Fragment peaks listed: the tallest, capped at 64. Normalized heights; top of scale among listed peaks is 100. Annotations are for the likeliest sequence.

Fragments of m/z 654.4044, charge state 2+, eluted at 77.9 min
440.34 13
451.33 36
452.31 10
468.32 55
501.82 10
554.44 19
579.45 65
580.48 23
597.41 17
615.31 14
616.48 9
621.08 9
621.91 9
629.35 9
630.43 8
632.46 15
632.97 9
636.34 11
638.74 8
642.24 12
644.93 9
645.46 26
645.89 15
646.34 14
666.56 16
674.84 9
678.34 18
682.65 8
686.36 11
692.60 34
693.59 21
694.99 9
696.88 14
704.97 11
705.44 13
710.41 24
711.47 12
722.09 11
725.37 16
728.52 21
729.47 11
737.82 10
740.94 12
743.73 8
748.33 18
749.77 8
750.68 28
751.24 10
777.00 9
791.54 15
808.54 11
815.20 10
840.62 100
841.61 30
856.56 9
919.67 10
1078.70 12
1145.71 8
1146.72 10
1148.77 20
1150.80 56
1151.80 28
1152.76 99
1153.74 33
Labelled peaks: 840.62 (y7), 468.32 (b1), 841.61 (y7 isotope), 645.46 (precursor-H2O++), 678.34 (b3), 791.54 (b4), 440.34 (a1), 919.67 (b5)
Top hit: (+304.21)-YPLIQTLR (0.95)
PTMs: a TMTpro tag on the N-terminus
Chemical formula: C55[13C]7H103N13[15N]2O15
Monoisotopic mass: 1306.7934 Da
Matched intensity: 22%
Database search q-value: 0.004
Order not fixed by the main ion series: P2-L3, T6-R8

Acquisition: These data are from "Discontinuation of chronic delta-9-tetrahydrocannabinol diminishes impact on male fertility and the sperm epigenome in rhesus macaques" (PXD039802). organism=Macaca mulatta. Proteolytic enzyme: trypsin. MS used: Orbitrap Fusion. Fragment masses are of low resolution, good to about 0.5 m/z.